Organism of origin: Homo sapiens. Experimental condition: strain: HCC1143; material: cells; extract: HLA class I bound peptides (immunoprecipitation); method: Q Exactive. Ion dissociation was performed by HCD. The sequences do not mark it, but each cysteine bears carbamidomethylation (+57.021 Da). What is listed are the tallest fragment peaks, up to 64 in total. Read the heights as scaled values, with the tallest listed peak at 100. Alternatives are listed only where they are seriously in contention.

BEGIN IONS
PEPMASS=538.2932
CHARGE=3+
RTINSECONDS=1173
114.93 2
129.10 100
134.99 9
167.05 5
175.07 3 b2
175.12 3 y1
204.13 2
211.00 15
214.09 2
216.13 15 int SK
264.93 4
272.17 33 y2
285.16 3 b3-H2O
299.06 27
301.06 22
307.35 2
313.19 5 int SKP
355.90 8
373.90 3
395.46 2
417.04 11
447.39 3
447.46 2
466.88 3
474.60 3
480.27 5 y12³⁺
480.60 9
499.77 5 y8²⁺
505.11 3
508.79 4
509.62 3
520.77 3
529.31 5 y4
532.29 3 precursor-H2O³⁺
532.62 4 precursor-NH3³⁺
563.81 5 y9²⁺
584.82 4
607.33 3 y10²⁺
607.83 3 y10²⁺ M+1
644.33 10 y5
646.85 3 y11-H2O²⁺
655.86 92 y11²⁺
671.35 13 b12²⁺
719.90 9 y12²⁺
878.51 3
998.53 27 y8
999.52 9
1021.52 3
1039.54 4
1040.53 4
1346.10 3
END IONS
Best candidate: SSKPSKPEKDKEPR [very strong]
Elemental formula: C68H117N21O24 | Precursor error: -0.2 ppm | Backbone bonds with an ion: 9 of 13 | Protein: Replication factor C subunit 1 (RFC1, P35251) | Location: 1126-1139